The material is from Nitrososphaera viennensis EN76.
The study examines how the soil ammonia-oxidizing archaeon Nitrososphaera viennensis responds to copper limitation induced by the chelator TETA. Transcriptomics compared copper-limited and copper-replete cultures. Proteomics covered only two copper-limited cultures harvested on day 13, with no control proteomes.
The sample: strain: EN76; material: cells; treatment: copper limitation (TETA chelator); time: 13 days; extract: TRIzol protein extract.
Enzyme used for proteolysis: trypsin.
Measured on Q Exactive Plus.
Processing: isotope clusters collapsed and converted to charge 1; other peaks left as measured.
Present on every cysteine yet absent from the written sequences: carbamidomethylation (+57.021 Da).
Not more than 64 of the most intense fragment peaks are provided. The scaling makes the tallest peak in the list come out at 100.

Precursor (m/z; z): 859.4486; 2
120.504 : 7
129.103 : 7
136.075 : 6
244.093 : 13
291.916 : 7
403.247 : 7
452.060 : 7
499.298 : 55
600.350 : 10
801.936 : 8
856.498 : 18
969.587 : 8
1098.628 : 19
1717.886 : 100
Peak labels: 499.298 [y5] | 600.350 [y6 +T] | 856.498 [y8 +QK] | 969.587 [y9 +I] | 1098.628 [y10 +E] | 801.936 [y16²⁺] | 244.093 [b3 +DAG] | 1717.886 [precursor] | 136.075 [Y immonium]
Top candidate: DAGYGGVEIQKTPVGAR (90%)
Mods: none | Formula: C74H120N22O25 | Calculated mass: 1716.8795 Da | Intensity explained: 87% | Backbone bonds with an ion: 7 of 16 | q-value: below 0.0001 | Protein: Small ribosomal subunit protein uS3 (rps3p, A0A060HGH8) | Precursor neutral mass: 1716.883 Da